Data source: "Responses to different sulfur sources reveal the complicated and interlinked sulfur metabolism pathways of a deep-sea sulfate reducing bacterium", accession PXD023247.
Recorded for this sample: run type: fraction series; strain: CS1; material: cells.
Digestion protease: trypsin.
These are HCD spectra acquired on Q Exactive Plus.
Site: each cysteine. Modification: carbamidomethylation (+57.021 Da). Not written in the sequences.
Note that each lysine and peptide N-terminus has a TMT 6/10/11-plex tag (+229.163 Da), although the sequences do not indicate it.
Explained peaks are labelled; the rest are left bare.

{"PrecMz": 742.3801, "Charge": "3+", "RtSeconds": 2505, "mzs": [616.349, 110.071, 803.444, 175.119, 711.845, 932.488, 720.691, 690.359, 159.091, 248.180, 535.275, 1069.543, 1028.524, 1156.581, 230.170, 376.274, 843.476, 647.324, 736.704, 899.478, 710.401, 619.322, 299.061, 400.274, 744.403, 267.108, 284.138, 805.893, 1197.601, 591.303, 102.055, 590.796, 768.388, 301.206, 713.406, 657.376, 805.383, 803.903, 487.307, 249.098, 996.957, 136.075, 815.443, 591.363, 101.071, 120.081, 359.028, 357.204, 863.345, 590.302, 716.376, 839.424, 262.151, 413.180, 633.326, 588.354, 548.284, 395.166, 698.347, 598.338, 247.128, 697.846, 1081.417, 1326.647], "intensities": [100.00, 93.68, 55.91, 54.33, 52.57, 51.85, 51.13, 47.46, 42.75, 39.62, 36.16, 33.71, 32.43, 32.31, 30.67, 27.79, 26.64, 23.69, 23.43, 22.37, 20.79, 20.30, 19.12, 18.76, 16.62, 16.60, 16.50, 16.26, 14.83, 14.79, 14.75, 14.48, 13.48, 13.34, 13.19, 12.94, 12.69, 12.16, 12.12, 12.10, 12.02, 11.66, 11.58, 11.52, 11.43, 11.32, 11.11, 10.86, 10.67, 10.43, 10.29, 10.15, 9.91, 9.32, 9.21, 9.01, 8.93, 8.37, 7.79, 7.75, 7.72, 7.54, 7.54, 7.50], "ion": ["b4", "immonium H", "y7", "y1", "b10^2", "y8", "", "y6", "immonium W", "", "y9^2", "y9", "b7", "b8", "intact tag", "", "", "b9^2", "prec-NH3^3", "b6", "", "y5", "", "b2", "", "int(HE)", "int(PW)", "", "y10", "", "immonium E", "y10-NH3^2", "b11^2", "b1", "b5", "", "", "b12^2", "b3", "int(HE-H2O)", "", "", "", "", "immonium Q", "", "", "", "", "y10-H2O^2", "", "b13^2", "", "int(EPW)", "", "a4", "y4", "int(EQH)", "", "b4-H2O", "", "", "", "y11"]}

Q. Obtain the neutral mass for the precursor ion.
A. It comes to 2224.118 Da, via (m/z − 1.00728) × 3.

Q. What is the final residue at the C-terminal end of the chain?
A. That is arginine (R).

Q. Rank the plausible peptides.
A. AVSEPWEQHEIAAMIER (prob. 0.99)

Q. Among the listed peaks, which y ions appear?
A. y1, y4, y5, y6, y7, y8, y9, y10 and y11.

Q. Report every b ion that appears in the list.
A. b1, b2, b3, b4, b5, b6, b7, b8, b9, b10, b11, b12 and b13.

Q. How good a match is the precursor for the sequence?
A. Error +1.6 ppm vs. calculated m/z 742.3789.

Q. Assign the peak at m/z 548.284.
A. The ion y4 gives the peak at m/z 548.284; it corresponds to the last 4 residues (MIER), charge 1+.